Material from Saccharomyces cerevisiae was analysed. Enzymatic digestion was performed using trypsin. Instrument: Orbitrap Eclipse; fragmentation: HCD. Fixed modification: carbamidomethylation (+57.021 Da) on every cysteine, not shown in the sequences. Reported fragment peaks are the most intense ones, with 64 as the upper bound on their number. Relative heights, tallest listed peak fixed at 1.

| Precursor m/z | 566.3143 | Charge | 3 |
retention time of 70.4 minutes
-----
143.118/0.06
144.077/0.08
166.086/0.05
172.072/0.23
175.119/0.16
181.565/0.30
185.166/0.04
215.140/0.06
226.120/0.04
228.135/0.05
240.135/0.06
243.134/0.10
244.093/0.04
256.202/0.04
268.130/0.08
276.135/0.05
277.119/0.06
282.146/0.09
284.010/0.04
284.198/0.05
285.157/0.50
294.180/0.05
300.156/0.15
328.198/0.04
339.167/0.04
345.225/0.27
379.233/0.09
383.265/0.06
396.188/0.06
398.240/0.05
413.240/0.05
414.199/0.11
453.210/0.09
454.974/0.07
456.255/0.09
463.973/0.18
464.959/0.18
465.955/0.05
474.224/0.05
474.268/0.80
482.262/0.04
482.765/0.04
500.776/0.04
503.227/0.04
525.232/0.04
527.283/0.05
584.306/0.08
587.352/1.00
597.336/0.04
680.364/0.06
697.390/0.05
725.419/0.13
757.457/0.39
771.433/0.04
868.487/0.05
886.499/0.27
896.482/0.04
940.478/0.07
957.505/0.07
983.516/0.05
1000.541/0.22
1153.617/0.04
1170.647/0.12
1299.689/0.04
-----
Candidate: NGLLEGLNEK[+42.0106]IEK[+42.0106]R
Posterior probability: 90%
Other possibilities: n/a
Calculated mass: 1695.9155 Da
Precursor mass error: +3.2 ppm
Bonds covered: 12 of 13
From protein: Ubiquitin carboxyl-terminal hydrolase 6 (UBP6, P43593)
Residues: 274-287
Measured neutral mass: 1695.921 Da
Order taken from the database: N1-G2
Assignments: 143.118 [imm K(ac)] | 144.077 [a2] | 172.072 [b2] | 175.119 [y1] | 215.140 [int(LE-CO)] | 228.135 [int(LN)] | 243.134 [int(LE)] | 244.093 [int(NE)] | 256.202 [int(K[+42.0106]I-CO)] | 268.130 [b3-NH3] | 282.146 [int(EK[+42.0106]-H2O)] | 284.198 [int(K[+42.0106]I)] | 285.157 [b3] | 294.180 [y4²⁺] | 300.156 [int(EK[+42.0106])] | 328.198 [y2-NH3] | 345.225 [y2] | 379.233 [y5²⁺] | 396.188 [int(NEK[+42.0106]-H2O)] | 398.240 [b4] | 413.240 [int(EK[+42.0106]I)] | 414.199 [int(NEK[+42.0106])] | 456.255 [y3-H2O] | 474.268 [y3] | 500.776 [y7²⁺] | 527.283 [b5] | 584.306 [b6] | 587.352 [y4] | 680.364 [b7-NH3] | 697.390 [b7] | 757.457 [y5] | 868.487 [y6-H2O] | 886.499 [y6] | 940.478 [b9] | 983.516 [y7-NH3] | 1000.541 [y7] | 1153.617 [y9-NH3] | 1170.647 [y9] | 1299.689 [y10]